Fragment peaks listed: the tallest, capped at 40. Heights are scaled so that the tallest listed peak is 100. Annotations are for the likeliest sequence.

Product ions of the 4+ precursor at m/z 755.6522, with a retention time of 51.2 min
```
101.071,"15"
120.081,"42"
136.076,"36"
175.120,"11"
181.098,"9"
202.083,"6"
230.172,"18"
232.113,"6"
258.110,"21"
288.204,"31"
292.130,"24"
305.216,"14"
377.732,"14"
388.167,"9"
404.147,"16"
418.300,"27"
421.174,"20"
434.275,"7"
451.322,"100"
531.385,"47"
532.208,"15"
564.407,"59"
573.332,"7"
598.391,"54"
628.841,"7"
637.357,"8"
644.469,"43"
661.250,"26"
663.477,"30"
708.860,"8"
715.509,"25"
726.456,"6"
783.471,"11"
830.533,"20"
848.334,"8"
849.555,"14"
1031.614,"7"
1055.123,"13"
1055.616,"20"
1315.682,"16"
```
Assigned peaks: y1 at 451.322, y2 at 598.391, y3 at 726.456, y4 at 783.471, b1 at 418.300, b2 at 531.385, b3 at 644.469, b4 at 715.509, b5 at 830.533, b7 at 1031.614, int. SN at 202.083, int. QC(cam)V at 388.167, immonium Q at 101.071, immonium F at 120.081, whole tag at 305.216
Best match: (tmtpro)-ILIADSNNQC(cam)VQIFSNDGQFK(tmtpro), probability 0.99
Modified residues: a TMTpro tag on the N-terminus, carbamidomethylation on C10 and a TMTpro tag on K21
Theoretical neutral mass: 3018.5730 Da
Mass error: +2.2 ppm
Cleavages seen: 10 of 20
Source protein: Tripartite motif-containing protein 2 (Trim2, Q9ESN6)
Residues: 500-520
Organism: Mus musculus
Observed mass: 3018.580 Da
Order not shown by the fragments: S6-N7, N8-D17

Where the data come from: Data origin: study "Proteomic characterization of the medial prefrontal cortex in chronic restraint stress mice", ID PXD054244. Source species: Mus musculus. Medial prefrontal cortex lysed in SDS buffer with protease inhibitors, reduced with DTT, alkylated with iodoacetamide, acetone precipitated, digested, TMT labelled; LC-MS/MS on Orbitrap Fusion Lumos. Experimental condition: material: medial prefrontal cortex. The peptides result from digestion with trypsin. Acquisition instrument: Orbitrap Fusion Lumos.